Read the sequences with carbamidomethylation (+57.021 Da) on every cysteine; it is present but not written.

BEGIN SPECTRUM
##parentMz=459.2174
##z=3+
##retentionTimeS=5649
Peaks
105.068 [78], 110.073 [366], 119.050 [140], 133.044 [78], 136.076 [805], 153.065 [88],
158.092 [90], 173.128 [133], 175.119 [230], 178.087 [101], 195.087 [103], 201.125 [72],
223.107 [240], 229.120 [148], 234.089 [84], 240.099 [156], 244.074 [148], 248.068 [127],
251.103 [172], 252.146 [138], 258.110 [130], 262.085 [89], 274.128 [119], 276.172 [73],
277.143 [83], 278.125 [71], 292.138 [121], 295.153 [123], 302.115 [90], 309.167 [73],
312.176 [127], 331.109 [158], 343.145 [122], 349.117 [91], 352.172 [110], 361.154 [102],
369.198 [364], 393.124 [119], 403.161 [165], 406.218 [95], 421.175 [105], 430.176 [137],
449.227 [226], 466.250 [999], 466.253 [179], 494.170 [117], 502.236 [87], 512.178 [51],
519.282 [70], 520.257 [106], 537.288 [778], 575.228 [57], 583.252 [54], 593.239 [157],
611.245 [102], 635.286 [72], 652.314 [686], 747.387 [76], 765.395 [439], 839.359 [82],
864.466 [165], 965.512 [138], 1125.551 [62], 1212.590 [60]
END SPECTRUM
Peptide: YSCTVIDAPGHR (99%)
Molecular formula: C58H90N18O19S; Calculated mass: 1374.6350 Da; Mass error: -3.4 ppm; Explained intensity: 69%; Bond coverage: 11 of 11; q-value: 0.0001; Neutral mass: 1374.630 Da; Order not shown by the fragments: none
Peaks accounted for: imm. H at 110.07; imm. C(cam) at 133.04; imm. Y at 136.08; y1-17 at 158.09; y1 at 175.12; GH internal at 195.09; a2 at 223.11; CT-28 internal at 234.09; CT-18 internal at 244.07; SC internal at 248.07; b2 at 251.10; CT internal at 262.09; PGH internal at 292.14; y2-17 at 295.15; y2 at 312.18; SCT-18 internal at 331.11; CTV-18 internal at 343.15; SCT internal at 349.12; y3-17 at 352.17; CTV internal at 361.15; y3 at 369.20; b3-18 at 393.12; y4-17 at 449.23; y4 at 466.25; b4-18 at 494.17; b4 at 512.18; y5-17 at 520.26; y5 at 537.29; a5 at 583.25; b5-18 at 593.24; b5 at 611.25; y6-17 at 635.29; y6 at 652.31; y7-18 at 747.39; y7 at 765.40; b7 at 839.36; y8 at 864.47; y9 at 965.51; y10 at 1125.55; y11 at 1212.59

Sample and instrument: Digested with trypsin. Instrument used: TripleTOF 5600.